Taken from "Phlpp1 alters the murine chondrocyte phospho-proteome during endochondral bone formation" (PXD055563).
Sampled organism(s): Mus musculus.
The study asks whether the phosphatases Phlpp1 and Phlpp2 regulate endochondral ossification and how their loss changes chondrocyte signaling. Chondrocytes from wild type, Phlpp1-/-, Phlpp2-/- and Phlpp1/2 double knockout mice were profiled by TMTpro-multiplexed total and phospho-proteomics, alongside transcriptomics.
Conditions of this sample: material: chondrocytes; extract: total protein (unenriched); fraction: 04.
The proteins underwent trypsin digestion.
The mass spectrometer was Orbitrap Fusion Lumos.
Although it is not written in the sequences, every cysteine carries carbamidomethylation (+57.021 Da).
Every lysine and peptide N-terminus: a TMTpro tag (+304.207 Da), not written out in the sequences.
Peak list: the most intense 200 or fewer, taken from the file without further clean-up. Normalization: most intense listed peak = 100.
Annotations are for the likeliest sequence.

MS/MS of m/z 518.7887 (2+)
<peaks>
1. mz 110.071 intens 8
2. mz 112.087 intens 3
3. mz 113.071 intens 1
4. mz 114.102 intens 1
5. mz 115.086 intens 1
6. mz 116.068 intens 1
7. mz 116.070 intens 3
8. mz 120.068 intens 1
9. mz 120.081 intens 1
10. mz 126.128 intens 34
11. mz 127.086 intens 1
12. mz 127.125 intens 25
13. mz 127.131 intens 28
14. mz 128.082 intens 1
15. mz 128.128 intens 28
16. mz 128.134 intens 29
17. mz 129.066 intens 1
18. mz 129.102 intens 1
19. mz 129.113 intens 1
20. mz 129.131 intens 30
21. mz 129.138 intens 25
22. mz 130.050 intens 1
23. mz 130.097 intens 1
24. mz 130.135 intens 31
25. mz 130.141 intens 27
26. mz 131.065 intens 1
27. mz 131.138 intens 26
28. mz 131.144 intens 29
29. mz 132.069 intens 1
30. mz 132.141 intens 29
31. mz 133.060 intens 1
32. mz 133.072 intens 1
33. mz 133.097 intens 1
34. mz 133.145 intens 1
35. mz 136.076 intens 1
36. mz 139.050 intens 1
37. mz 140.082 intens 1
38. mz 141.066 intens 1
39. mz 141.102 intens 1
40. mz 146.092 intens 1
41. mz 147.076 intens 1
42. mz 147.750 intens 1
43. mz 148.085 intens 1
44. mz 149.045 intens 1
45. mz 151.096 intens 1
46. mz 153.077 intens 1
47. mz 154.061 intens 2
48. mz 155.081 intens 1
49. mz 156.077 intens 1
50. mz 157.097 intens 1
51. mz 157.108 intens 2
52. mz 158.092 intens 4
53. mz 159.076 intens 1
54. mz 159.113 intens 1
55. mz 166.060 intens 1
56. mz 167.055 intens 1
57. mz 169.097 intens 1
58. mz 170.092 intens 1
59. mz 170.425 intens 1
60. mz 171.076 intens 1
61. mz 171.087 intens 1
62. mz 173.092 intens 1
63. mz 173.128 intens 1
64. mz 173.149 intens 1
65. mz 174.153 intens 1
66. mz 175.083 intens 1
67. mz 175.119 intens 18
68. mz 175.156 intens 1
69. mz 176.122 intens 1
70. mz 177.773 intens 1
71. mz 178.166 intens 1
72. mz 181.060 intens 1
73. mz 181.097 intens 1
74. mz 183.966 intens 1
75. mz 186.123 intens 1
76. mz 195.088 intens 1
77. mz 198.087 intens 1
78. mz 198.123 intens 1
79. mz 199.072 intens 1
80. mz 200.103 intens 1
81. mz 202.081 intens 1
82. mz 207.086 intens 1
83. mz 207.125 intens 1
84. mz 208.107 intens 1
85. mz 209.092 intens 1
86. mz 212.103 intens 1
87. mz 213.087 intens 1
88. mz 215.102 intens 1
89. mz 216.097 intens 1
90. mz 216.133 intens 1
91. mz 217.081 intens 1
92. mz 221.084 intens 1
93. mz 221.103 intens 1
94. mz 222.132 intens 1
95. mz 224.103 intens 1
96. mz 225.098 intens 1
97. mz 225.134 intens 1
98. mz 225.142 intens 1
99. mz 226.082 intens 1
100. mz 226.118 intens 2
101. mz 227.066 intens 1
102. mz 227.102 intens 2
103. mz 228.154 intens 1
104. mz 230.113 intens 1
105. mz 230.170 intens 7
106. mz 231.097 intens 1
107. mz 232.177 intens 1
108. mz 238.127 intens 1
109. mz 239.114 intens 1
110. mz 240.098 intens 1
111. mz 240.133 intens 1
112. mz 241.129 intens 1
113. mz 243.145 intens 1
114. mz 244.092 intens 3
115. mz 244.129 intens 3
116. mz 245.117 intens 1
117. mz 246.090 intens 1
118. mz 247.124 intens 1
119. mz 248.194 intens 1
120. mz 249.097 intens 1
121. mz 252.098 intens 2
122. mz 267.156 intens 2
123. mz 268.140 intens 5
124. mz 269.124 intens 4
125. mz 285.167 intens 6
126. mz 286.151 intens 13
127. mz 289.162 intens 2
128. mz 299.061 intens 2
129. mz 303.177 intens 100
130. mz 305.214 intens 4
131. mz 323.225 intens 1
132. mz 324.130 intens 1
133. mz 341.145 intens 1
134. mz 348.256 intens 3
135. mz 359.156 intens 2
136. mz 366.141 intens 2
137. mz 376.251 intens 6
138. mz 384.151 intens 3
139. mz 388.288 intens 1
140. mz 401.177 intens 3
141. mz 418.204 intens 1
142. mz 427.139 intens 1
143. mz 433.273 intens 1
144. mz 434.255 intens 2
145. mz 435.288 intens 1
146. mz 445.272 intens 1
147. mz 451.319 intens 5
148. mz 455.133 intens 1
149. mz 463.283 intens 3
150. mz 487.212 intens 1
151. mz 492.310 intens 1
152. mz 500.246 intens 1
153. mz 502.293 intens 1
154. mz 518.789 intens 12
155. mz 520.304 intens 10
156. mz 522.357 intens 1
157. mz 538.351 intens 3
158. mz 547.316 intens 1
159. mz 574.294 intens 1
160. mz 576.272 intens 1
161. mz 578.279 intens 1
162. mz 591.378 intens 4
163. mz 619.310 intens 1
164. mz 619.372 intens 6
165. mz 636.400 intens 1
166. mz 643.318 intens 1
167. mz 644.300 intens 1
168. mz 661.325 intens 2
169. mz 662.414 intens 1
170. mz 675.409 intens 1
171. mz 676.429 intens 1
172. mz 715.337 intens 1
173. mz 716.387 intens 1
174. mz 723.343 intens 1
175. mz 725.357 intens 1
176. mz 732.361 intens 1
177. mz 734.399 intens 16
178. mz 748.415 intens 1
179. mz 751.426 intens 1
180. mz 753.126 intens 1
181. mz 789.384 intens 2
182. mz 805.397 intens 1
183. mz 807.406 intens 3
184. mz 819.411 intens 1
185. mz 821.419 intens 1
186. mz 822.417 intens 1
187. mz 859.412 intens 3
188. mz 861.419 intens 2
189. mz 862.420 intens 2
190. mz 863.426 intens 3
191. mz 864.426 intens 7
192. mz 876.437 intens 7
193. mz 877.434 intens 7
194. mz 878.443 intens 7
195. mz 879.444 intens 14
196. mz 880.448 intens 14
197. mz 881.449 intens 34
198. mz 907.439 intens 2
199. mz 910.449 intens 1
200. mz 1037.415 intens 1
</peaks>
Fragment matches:
175.119  y1 +R
303.177  y2 +Q
418.204  y3 +D
574.294  y5 +GV
661.325  y6 +S
376.251  b1 +A
463.283  b2 +S
619.372  b4 +GV
734.399  b5 +D
157.108  y1-H2O
158.092  y1-NH3
285.167  y2-H2O
286.151  y2-NH3
401.177  y3-NH3
500.246  y4-NH3
643.318  y6-H2O
644.300  y6-NH3
445.272  b2-H2O
502.293  b3-H2O
716.387  b5-H2O
348.256  a1
435.288  a2
492.310  a3
591.378  a4
518.789  precursor++
129.102  internal GV-CO
157.097  internal GV
215.102  internal VD
216.097  internal DQ-CO
226.118  internal SGV-H2O
244.092  internal DQ
244.129  internal SGV
359.156  internal SGVD
112.087  imm(R-NH3)
129.113  imm(R)
305.214  tag ion
126.128  tag reporter
127.125  tag reporter
127.131  tag reporter
128.128  tag reporter
128.134  tag reporter
129.131  tag reporter
129.138  tag reporter
130.135  tag reporter
130.141  tag reporter
131.138  tag reporter
131.144  tag reporter
132.141  tag reporter
133.145  tag reporter
176.122  y1 isotope
Peptide matches:
1. ASGVDQR (prob. 0.95)
Modified residues: only the fixed ones
Formula: C36[13C]7H74N12[15N]2O15
Precursor mass error: -0.5 ppm
Share of listed intensity explained: 71%
Protein match: Microtubule-associated protein 6 (Map6, Q7TSJ2)
Position in protein: 227-233
Species: Mus musculus